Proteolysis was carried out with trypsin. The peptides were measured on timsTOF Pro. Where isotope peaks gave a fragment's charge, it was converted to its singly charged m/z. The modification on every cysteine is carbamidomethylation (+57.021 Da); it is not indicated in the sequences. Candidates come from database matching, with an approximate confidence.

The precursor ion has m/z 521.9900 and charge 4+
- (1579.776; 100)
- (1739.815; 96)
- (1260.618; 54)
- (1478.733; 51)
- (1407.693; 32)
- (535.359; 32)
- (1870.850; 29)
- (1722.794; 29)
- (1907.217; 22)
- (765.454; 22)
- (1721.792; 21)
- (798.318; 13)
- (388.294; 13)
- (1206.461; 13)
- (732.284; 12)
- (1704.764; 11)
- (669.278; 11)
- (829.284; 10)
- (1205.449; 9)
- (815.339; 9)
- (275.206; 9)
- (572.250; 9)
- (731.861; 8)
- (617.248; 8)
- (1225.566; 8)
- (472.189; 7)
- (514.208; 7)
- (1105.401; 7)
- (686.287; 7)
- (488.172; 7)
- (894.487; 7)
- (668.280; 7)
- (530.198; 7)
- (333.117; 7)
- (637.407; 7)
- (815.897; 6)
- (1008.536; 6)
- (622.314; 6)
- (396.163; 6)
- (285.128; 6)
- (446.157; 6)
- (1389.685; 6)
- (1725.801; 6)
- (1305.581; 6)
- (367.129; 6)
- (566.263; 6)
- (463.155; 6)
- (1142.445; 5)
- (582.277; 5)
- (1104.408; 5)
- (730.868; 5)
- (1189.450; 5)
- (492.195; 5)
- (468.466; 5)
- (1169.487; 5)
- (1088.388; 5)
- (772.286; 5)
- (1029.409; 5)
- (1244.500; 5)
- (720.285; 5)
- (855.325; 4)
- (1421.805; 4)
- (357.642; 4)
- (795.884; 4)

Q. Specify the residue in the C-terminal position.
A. Lysine, symbol K.

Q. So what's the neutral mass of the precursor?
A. M = (m/z − 1.00728) × 4 = 2083.931 Da.

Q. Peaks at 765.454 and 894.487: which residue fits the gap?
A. The distance between the peaks is 129.033, which fits the residue mass of glutamate (E), 129.043.

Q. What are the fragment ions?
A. 275.206: y2 | 388.294: y3 | 468.466: y15(4+) | 488.172: b4-H2O | 492.195: VMCT internal | 514.208: FHDN internal | 530.198: b9-H2O(2+) | 535.359: y4 | 730.868: y12-H2O(2+) | 765.454: y6 | 894.487: y7 | 1008.536: y8 | 1260.618: y10 | 1389.685: y11-H2O | 1407.693: y11 | 1478.733: y12 | 1579.776: y13 | 1721.792: y14-H2O | 1722.794: y14-NH3 | 1739.815: y14 | 1870.850: y15

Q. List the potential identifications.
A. DVMCTAFHDNEETFLKK
Estimated confidence: 99%
Also possible: n/a